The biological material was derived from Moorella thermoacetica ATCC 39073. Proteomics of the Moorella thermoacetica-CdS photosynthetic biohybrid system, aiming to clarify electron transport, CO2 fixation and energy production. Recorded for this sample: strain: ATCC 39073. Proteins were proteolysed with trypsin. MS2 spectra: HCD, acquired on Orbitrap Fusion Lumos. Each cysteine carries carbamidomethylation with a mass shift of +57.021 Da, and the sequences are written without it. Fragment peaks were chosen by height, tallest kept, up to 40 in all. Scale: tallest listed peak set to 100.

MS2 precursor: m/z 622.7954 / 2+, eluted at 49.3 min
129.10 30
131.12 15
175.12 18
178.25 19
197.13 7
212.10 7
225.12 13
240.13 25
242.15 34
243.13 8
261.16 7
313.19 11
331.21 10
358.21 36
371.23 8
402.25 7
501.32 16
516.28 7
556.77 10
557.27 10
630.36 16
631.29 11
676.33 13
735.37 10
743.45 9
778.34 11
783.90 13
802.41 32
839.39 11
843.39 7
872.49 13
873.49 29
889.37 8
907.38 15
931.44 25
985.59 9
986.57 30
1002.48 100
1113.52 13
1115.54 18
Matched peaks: 261.16 = y2, 358.21 = y3, 516.28 = y5, 778.34 = y7, 907.38 = y8, 225.12 = b2, 129.10 = y1-H2O, 889.37 = y8-H2O, 1115.54 = y10-H2O, 197.13 = a2
Top candidate: (pyro)-QLIEM(ox)DGTPNK, 0.99
Modified residues: cyclisation to pyroglutamate on the N-terminus and oxidation on M5
Formula: C52H85N13O20S
Mass error: +0.6 ppm
Explained intensity: 22%
Bond coverage: 6 of 10
Neutral mass: 1243.576 Da
Order not shown by the fragments: Q1-L2, M5-D6, G7-T8, N10-K11
Looks chimeric with: IQAEGDEAVGVR (2+, m/z 622.32): 175.12 = y1, 242.15 = b2, 313.19 = b3, 331.21 = y3, 501.32 = y5, 630.36 = y6, 802.41 = y8, 931.44 = y9, 1002.48 = y10